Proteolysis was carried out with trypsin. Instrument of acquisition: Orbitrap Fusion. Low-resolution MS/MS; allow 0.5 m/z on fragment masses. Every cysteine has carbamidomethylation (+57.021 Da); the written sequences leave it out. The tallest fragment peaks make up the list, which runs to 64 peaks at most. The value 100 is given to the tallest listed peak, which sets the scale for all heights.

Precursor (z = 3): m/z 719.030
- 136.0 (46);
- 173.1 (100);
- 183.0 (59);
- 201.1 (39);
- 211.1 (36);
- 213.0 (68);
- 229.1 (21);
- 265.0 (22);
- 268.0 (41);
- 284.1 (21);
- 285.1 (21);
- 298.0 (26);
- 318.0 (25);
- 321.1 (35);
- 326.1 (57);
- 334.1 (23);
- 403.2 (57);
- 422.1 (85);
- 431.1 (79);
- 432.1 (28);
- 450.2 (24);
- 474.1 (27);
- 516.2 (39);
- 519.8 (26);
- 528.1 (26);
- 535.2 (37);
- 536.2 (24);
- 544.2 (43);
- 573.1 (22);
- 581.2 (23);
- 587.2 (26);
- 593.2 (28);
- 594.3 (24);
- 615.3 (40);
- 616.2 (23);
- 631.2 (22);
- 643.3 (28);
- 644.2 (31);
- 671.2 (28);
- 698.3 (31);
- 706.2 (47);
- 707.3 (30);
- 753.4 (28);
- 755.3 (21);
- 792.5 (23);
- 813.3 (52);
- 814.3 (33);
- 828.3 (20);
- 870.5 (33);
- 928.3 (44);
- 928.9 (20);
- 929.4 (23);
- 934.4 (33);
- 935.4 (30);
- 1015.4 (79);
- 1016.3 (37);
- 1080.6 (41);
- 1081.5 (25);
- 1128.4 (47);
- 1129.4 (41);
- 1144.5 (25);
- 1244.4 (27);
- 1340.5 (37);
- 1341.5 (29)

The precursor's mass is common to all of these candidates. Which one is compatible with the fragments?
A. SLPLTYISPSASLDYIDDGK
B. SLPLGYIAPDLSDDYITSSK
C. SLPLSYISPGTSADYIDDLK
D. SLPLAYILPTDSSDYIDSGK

B, i.e. SLPLGYIAPDLSDDYITSSK. Matches among the b and y ions: 3 for A, 16 for B, 5 for C and 7 for D.

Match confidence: 99%
Peak labels: 136.0 [Imm-Y], 173.1 [a2], 183.0 [b2-H2O], 201.1 [b2], 268.0 [y5^2+], 298.0 [b3], 321.1 [y3], 422.1 [y4], 450.2 [b5-H2O], 535.2 [y5], 631.2 [b6], 671.2 [y12^2+], 698.3 [y6], 706.2 [y13^2+], 813.3 [y7], 814.3 [y7 iso1], 928.3 [y8], 1015.4 [y9], 1016.3 [y9 iso1], 1128.4 [y10], 1129.4 [y10 iso1], 1340.5 [y12], 1341.5 [y12 iso1]